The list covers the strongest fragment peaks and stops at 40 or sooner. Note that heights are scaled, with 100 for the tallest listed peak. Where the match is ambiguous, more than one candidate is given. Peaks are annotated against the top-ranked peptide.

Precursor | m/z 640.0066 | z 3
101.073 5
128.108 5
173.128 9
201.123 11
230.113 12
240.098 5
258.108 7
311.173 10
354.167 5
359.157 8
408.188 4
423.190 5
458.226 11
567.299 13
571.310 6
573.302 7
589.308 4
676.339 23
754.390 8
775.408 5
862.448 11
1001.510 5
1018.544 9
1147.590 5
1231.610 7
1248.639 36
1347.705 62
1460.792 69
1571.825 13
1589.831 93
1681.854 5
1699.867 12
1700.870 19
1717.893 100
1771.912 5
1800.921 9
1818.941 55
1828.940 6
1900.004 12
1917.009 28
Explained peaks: y(15) (1717.893), y(14) (1589.831), y(13) (1460.792), y(12) (1347.705), y(16) (1818.941), y(11) (1248.639), y(6) (676.339), y(15)-H2O isotope (1700.870), y(14)-H2O (1571.825), y(15)-H2O (1699.867), internal-TQ (230.113), y(8) (862.448), b(2) (201.123), b(4) (458.226), b(3)-H2O (311.173), a(2) (173.128), y(9) (1018.544), y(16)-H2O (1800.921), internal-TQE (359.157), y(11)-NH3 (1231.610), internal-QE (258.108), y(15)+++ (573.302), b(5) (571.310), internal-QE-H2O (240.098), y(10) (1147.590), y(9)-NH3 (1001.510), y(7) (775.408), y(5) (589.308)
Best match: VTQEIVTERSVSSRQAQ (almost certain)
Modified residues: none
Formula: C78H136N26O30
Calculated monoisotopic mass: 1916.9916 Da
Cleavages seen: 12 of 16
Taxon: Homo sapiens
Observed mass: 1916.998 Da
Order not shown by the fragments: S13-Q17

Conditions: This one is from Homo sapiens. The sample: run type: fraction series; strain: IHW09090; material: HLA-homozygous B lymphoblastoid cells; medium: RPMI with 15% fetal bovine serum and sodium pyruvate; extract: HLA-DQ-bound peptides (SPVL3 antibody affinity eluate); fraction: RP-HPLC fraction 16. The peptides under study were measured in the absence of a protease digestion step. Instrument | TripleTOF 5600.